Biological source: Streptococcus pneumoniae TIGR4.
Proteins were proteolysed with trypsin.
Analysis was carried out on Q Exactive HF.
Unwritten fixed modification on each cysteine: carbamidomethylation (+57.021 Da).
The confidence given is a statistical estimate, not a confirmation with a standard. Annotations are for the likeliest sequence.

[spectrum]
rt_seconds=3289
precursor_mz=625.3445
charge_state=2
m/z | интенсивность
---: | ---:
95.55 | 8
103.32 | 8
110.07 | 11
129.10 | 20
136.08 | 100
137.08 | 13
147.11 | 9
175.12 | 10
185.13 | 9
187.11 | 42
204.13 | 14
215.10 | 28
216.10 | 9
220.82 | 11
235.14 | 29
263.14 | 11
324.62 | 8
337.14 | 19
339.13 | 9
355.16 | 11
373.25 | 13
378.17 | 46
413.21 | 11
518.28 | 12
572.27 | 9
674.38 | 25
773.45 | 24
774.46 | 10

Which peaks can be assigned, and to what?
{"immonium Y": 136.08, "b3": 378.17, "a2": 187.11, "int. VY-CO": 235.14, "b2": 215.10, "y7": 674.38, "y8": 773.45, "y1-H2O": 129.10, "y2": 204.13, "y5": 518.28, "int. VY": 263.14, "y1": 147.11, "int. TN": 216.10}

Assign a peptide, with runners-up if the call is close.
DVYVVGVTNVGK
Match confidence: 99%